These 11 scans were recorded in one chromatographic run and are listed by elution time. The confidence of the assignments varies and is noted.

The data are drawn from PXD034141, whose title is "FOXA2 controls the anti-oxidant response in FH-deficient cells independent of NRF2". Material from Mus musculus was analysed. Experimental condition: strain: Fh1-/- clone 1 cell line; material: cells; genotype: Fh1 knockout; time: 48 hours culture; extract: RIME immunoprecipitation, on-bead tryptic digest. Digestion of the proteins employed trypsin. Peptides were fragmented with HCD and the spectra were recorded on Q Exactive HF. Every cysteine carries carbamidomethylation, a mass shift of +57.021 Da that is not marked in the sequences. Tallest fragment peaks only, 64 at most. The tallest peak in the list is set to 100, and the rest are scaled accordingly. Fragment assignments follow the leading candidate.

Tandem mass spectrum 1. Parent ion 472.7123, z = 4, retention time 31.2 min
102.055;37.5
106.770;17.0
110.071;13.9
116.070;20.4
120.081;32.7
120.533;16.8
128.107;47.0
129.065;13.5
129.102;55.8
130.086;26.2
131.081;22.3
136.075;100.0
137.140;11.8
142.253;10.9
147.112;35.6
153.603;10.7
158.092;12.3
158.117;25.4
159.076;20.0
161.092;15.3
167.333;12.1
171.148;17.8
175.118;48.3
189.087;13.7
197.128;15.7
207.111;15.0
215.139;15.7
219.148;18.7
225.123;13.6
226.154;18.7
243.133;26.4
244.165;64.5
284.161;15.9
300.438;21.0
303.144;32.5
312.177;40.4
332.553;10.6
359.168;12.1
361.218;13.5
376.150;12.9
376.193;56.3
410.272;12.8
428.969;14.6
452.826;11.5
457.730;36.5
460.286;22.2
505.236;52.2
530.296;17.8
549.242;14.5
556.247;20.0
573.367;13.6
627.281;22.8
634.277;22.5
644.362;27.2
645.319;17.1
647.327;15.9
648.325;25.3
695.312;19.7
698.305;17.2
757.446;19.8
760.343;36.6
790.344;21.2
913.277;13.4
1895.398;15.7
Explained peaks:
immonium E	102.055
immonium H	110.071
immonium Y	136.075
y1-NH3	158.092
y1	175.118
b2-NH3	303.144
y2	312.177
internal-PYD	376.150
y4	556.247
y5	627.281
b5	695.312
y6	790.344
First choice: YRPYDSSASAYAEN[Deamidated]HR (0.90)
Precursor error: +0.9 ppm | Matched intensity: 25% | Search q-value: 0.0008

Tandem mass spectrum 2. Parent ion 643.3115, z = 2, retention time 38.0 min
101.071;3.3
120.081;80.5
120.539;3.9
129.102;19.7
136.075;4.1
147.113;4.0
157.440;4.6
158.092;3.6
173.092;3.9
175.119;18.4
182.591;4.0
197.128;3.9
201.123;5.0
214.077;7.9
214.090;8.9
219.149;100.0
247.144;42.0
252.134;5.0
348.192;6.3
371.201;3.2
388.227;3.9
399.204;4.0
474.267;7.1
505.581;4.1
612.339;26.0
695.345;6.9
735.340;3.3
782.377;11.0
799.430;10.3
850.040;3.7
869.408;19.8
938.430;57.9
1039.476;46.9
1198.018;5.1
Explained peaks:
immonium F	120.081
immonium Y	136.075
y1-NH3	158.092
y1	175.119
internal-VT	201.123
a2	219.149
b2	247.144
b3	348.192
y4-NH3	371.201
y4	388.227
b4-H2O	399.204
y7	695.345
y8	782.377
y9	869.408
y10	938.430
y11	1039.476
First choice: FVTS[Dehydrated]SSGSYGGVR (0.90)
Precursor error: -1.1 ppm | Matched intensity: 76% | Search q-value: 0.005

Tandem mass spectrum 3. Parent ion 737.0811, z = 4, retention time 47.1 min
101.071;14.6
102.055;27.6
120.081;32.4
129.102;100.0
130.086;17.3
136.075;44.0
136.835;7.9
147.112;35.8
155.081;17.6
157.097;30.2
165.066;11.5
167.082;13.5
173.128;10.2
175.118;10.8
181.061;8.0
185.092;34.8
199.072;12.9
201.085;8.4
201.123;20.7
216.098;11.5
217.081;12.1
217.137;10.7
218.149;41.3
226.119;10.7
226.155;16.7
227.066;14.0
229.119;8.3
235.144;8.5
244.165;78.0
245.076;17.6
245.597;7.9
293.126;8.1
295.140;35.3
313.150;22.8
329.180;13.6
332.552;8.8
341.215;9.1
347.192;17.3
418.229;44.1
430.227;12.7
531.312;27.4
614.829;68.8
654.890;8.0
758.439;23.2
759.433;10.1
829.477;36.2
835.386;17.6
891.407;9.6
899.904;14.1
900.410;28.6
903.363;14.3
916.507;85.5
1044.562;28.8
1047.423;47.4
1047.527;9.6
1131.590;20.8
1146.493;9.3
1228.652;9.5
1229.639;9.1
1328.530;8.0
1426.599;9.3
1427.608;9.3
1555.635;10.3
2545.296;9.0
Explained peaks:
immonium E	102.055
y1-H2O	129.102
y1-NH3	130.086
immonium Y	136.075
y1	147.112
internal-SGA	216.098
y2-H2O	226.155
y2	244.165
y4	430.227
y14(2+)	835.386
y15-NH3(2+)	891.407
y15(2+)	899.904
y15(2+)+i	900.410
b9	903.363
b11	1047.423
b12	1146.493
First choice: KSGAAEEDDSGVEVYYREGEDEVGEPK isolated at M+1 (0.90)
Matched intensity: 35% | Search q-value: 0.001

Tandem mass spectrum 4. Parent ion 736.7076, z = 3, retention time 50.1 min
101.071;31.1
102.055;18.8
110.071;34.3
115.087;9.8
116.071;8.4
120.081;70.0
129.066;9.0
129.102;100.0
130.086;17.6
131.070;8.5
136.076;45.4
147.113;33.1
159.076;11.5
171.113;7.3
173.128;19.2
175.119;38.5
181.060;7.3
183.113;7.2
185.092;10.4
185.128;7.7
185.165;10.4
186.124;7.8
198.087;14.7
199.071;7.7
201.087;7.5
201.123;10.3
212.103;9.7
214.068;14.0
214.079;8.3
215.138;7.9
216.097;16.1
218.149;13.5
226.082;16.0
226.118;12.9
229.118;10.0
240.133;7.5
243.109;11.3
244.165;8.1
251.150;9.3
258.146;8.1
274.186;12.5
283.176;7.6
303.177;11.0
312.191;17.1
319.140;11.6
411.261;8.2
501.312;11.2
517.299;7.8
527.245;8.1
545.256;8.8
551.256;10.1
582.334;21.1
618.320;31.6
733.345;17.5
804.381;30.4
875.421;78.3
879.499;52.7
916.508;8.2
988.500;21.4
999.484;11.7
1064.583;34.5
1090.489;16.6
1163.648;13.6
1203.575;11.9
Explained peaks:
a1	101.071
immonium E	102.055
immonium H	110.071
y1	175.119
b2-NH3	226.082
b2	243.109
y2	274.186
b10-H2O(2+)	545.256
y5	618.320
y6	733.345
y7	804.381
y8	875.421
y9	988.500
b10-NH3	1090.489
b11-NH3	1203.575
First choice: QNSQVLHN[Deamidated]GQLIAADSQEVR (0.80) / something unlisted (0.20)

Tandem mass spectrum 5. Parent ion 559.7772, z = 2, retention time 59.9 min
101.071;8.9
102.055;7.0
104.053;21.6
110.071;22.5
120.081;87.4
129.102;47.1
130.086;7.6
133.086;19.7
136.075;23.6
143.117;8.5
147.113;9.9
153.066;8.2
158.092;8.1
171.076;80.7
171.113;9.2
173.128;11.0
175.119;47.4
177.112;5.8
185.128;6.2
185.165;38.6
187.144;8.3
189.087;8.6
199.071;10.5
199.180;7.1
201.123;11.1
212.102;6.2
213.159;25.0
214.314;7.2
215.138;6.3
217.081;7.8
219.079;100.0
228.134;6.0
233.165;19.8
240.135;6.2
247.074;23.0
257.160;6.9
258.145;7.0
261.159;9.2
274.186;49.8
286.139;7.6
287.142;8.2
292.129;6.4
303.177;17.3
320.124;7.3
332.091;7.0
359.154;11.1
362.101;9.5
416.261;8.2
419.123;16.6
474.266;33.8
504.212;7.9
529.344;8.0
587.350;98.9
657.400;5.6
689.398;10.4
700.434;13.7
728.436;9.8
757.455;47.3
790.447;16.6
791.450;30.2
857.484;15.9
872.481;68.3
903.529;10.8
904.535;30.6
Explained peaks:
immonium E	102.055
immonium M	104.053
internal-GI-CO	143.117
y1-NH3	158.092
internal-GI	171.113
y1	175.119
internal-IA	185.128
a2	219.079
b2	247.074
y2-NH3	257.160
y2	274.186
internal-DGI	286.139
b3	362.101
b4	419.123
y4	474.266
y5	587.350
y6	700.434
y7	757.455
y8	872.481
First choice: DMDGIIAEVR (0.99)
Precursor error: -3.5 ppm | Matched intensity: 44% | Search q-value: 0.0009 | Specificity: one end was not made by the enzyme

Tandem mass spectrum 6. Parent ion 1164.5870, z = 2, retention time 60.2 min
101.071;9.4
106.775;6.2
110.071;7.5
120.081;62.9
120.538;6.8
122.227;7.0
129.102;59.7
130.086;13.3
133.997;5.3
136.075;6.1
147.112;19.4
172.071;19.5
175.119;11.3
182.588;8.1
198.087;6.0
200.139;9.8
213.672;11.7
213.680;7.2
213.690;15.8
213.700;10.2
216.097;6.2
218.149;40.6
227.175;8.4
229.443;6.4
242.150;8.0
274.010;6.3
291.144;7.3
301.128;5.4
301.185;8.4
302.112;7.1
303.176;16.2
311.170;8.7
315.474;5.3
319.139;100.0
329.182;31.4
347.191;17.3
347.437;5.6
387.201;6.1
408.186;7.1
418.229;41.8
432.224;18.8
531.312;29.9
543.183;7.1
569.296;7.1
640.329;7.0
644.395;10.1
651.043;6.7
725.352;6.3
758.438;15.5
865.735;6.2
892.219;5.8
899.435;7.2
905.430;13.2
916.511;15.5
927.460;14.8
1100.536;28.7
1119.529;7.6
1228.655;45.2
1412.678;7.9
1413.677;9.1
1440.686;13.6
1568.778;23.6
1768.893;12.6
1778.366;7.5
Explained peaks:
immonium Q	101.071
immonium F	120.081
y1-H2O	129.102
y1-NH3	130.086
y1	147.112
b2	172.071
internal-QS-H2O	198.087
y2-H2O	200.139
internal-QS	216.097
y2	218.149
internal-LL	227.175
internal-IQ	242.150
a3	291.144
b3-H2O	301.128
b3-NH3	302.112
b3	319.139
y3-H2O	329.182
y3	347.191
y4	418.229
b4	432.224
y5	531.312
y6	644.395
y7	758.438
b17(2+)	899.435
y9	916.511
b10	1100.536
y12	1228.655
b13	1412.678
b13+i	1413.677
y14	1440.686
y15	1568.778
y17	1768.893
First choice: NGFIQSLKD[Dehydrated]DPSQSANLLAEAK (0.45) / NGFIQSLKDD[Dehydrated]PSQSANLLAEAK (0.45)
The site of the modification is ambiguous.

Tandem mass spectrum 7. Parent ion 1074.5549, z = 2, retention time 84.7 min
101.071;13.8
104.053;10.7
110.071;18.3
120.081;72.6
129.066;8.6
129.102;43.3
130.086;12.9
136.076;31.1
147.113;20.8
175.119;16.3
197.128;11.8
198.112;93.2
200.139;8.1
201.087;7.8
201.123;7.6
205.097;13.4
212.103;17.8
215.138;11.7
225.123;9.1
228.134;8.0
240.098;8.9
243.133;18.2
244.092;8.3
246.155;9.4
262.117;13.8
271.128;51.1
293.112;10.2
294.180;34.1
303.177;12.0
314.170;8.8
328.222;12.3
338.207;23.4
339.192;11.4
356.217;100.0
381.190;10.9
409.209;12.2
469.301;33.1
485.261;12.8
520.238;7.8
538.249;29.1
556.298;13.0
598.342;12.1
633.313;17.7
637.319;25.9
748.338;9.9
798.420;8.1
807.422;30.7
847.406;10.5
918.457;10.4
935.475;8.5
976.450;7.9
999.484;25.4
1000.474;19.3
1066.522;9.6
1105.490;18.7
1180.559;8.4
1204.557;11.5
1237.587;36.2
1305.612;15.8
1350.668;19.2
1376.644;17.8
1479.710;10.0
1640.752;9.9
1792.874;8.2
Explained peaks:
immonium Q	101.071
immonium M	104.053
immonium F	120.081
y1-H2O	129.102
y1-NH3	130.086
y1	147.113
internal-EA	201.087
internal-LE-CO	215.138
internal-LE-H2O	225.123
internal-LE	243.133
y2	294.180
internal-LEA	314.170
a2	328.222
b2-H2O	338.207
b2-NH3	339.192
b2	356.217
y3	409.209
b3	469.301
internal-K[Glutaryl]LE	485.261
y4-H2O	520.238
y4	538.249
internal-K[Glutaryl]LEA	556.298
b4	598.342
y5	637.319
b6	798.420
y7	807.422
y8-NH3	918.457
y8	935.475
y9	1066.522
y10	1180.559
y11	1237.587
y12	1350.668
y13	1479.710
y16	1792.874
First choice: LK[Glutaryl]LEAELGNMQGLVEDFK (0.90)
Precursor error: +6.2 ppm | Matched intensity: 57% | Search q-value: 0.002

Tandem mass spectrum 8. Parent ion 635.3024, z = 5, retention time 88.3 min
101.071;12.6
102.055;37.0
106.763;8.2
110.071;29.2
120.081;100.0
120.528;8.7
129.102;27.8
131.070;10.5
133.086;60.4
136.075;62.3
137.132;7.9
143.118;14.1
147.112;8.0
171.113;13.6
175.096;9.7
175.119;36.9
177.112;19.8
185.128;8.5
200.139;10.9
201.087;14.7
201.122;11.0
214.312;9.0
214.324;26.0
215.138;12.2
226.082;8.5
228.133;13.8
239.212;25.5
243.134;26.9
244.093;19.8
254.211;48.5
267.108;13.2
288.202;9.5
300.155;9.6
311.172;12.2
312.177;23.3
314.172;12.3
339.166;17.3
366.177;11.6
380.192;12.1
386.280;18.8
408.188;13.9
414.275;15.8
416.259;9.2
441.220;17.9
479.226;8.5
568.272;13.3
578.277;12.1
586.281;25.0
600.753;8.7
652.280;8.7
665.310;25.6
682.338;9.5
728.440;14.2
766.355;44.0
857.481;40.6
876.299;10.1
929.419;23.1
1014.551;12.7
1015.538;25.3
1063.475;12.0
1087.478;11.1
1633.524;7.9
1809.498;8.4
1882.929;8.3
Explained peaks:
a1	102.055
immonium H	110.071
immonium F	120.081
immonium Y	136.075
internal-AV-CO	143.118
internal-AV	171.113
y1	175.119
internal-AL	185.128
internal-NL-CO	200.139
internal-EA	201.087
internal-LS	201.122
internal-LE-CO	215.138
b2-H2O	226.082
internal-NL	228.133
internal-LE	243.134
b2	244.093
internal-EH	267.108
internal-EAV	300.155
y2	312.177
internal-ALE	314.172
b3-H2O	339.166
internal-EHV	366.177
internal-LEH	380.192
y3	441.220
b6-H2O	568.272
y4	578.277
b6	586.281
y11(2+)	652.280
y5	665.310
b7-NH3	682.338
y6	766.355
y7	929.419
y9	1087.478
First choice: ENLSAALEAVLEHVEDFTDSAYTSHEHR isolated at M+2 (0.90)
Matched intensity: 58% | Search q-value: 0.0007

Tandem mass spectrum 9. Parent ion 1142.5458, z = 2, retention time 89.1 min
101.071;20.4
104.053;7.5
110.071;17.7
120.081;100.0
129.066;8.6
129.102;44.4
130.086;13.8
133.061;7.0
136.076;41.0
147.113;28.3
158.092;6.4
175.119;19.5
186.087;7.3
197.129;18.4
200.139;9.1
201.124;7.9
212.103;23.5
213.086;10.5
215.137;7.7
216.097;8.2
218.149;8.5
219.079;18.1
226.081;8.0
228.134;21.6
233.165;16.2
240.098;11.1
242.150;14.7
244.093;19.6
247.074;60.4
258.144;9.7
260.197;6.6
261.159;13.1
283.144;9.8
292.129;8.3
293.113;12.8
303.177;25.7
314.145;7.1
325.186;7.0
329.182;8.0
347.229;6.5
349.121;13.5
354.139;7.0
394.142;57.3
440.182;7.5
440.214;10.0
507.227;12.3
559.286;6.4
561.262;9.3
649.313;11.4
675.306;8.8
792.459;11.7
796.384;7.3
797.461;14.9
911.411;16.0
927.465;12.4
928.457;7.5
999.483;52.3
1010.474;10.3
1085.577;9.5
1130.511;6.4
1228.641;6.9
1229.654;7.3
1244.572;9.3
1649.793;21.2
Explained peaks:
immonium Q	101.071
immonium M	104.053
immonium F	120.081
y1-H2O	129.102
y1-NH3	130.086
y1	147.113
a2	219.079
b2	247.074
y2-NH3	258.144
b3	394.142
internal-PDLN	440.214
b4	507.227
y6	649.313
y7	796.384
y8	911.411
y9	1010.474
y15	1649.793
First choice: DMFLQPDLNSLVDFSTAN[Deamidated]QK (0.55) / DMFLQPDLNSLVDFSTANQ[Deamidated]K (0.30) / something unlisted (0.15)
The site of the modification is ambiguous.

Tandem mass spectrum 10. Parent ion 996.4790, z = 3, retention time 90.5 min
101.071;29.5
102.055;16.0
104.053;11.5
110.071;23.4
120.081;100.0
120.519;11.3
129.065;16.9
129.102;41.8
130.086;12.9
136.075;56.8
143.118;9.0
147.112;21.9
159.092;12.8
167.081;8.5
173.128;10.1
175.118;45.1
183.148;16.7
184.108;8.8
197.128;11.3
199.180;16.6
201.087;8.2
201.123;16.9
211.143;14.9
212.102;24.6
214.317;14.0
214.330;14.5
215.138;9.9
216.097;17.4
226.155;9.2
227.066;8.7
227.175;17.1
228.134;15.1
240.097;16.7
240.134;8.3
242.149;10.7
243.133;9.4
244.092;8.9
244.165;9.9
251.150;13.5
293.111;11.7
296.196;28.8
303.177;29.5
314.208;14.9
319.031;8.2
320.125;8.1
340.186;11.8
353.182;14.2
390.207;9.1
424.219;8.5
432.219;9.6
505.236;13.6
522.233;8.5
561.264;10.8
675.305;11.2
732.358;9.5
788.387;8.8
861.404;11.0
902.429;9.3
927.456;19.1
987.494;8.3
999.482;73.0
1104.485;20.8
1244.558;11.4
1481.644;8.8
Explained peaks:
immonium Q	101.071
immonium E	102.055
immonium M	104.053
immonium F	120.081
immonium Y	136.075
immonium W	159.092
y1	175.118
a2	199.180
b2	227.175
b3-H2O	296.196
y2	303.177
b3	314.208
internal-PLE	340.186
y3	390.207
y4	505.236
y6	732.358
y7	861.404
y9	1104.485
y12	1481.644
First choice: LLSLPLEYWNQFMM[Oxidation]VDQENIDSQR isolated at M+2 (0.60) / LLSLPLEYWNQFM[Oxidation]MVDQENIDSQR isolated at M+2 (0.30) / something unlisted (0.10)
The site of the modification is ambiguous.

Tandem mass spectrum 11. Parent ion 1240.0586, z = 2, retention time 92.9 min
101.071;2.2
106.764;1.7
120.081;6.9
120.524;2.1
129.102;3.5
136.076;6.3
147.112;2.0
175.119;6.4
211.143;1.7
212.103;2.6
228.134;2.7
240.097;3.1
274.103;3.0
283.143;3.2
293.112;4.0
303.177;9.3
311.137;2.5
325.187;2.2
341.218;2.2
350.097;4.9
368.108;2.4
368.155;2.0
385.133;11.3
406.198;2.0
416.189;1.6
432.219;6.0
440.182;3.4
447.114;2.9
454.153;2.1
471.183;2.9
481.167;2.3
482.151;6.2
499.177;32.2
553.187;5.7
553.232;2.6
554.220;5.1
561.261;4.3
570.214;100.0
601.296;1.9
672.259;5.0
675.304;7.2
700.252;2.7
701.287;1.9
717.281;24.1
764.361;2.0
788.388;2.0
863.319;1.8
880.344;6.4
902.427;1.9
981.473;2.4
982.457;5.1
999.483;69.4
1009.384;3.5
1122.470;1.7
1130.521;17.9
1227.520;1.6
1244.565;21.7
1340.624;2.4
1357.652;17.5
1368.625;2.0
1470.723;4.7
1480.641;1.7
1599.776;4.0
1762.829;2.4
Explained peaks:
immonium Q	101.071
immonium F	120.081
immonium Y	136.076
y1	175.119
b2-H2O	240.097
y2	303.177
internal-PNL	325.187
b3-H2O	368.155
internal-YEI	406.198
y3	432.219
internal-FYE	440.182
b5-H2O	553.232
b5-NH3	554.220
y4	561.261
y5	675.304
b6-NH3	701.287
y6	788.388
y7	902.427
y8-H2O	981.473
y8-NH3	982.457
y8	999.483
b12	1480.641
First choice: EQQNAFYEILN[Ammonia-loss]M[Oxidation]PNLNEEQR (0.55) / EQQN[Ammonia-loss]AFYEILNM[Oxidation]PNLNEEQR (0.15) / something unlisted (0.30)
The site of the modification is ambiguous.